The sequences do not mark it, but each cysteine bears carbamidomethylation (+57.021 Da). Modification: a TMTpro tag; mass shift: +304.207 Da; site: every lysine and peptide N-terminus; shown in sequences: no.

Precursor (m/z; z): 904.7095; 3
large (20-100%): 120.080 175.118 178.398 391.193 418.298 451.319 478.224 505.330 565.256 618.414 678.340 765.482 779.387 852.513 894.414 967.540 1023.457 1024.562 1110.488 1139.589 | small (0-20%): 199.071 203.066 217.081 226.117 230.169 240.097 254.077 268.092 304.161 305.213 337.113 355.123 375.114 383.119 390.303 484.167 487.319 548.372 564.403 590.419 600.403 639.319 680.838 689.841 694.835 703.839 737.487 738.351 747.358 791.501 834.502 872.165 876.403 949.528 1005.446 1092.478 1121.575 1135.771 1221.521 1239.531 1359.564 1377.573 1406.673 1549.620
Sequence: LSLFSDGDS[Phospho]S[Phospho]ESEDTLSSSER
Match probability: 95%
Mods: phosphorylation on S9 and phosphorylation on S10 | Elemental formula: C98[13C]7H169N25[15N]2O52P2 | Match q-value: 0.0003 | Source protein: Serine/threonine-protein kinase VRK3 (VRK3, Q8IV63) | Protein positions: 74-94 | Species: Homo sapiens | Neutral mass: 2711.107 Da | Order not fixed by the main ion series: none
Peak labels:
120.080,F immonium
175.118,y1
199.071,internal ES-H2O
203.066,internal SD
217.081,internal ES
304.161,y2
305.213,whole tag
375.114,internal SDGD
390.303,a1
391.193,y3
418.298,b1
478.224,y4
487.319,b2-H2O
505.330,b2
565.256,y5
590.419,a3
600.403,b3-H2O
618.414,b3
678.340,y6
737.487,a4
765.482,b4
779.387,y7
834.502,b5-H2O
852.513,b5
876.403,y8-H2O
894.414,y8
949.528,b6-H2O
967.540,b6
1005.446,y9-H2O
1023.457,y9
1024.562,b7
1092.478,y10-H2O
1110.488,y10
1121.575,b8-H2O
1139.589,b8
1221.521,y11-H2O
1239.531,y11

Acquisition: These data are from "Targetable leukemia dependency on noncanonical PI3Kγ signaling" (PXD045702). The sample was sourced from Homo sapiens. Experimental condition: extract: phosphopeptide enrichment (Fe-NTA). The digestion used trypsin. Run on Orbitrap Fusion Lumos, fragmented with HCD.